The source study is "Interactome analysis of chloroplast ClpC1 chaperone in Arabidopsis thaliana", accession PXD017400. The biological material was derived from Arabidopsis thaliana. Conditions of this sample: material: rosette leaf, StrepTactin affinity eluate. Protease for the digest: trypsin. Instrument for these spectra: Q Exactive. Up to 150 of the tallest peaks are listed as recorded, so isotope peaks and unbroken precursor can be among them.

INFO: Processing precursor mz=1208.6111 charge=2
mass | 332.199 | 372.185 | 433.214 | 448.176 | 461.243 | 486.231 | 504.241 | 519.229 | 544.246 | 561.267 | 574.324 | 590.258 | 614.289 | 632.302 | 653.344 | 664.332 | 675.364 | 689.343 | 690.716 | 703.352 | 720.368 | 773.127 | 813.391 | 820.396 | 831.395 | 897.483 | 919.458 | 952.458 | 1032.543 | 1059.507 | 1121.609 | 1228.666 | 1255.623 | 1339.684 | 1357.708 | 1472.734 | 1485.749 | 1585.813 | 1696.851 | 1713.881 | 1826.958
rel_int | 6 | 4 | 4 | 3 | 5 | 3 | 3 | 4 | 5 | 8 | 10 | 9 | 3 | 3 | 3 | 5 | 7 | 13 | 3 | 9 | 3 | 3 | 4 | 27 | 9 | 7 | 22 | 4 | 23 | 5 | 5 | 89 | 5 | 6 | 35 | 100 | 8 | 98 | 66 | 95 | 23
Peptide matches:
1) AAGATW[Dioxidation]IQLDEPVLVMDLEGQK (confidence 90%)
PTMs: dioxidation on W6
Theoretical neutral mass: 2415.1992 Da
Backbone bonds with an ion: 14 of 21
Order not shown by the fragments: A1-T5, P12-V13, G20-K22
Annotation: 332.199 -> y3, 372.185 -> b5, 461.243 -> y4, 561.267 -> TW[Dioxidation]IQ internal, 574.324 -> y5, 590.258 -> b6, 689.343 -> y6, 703.352 -> b7, 813.391 -> b8-18, 820.396 -> y7, 831.395 -> b8, 919.458 -> y8, 1032.543 -> y9, 1059.507 -> b10, 1228.666 -> y11, 1339.684 -> y12-18, 1357.708 -> y12, 1472.734 -> y13, 1585.813 -> y14, 1696.851 -> y15-17, 1713.881 -> y15, 1826.958 -> y16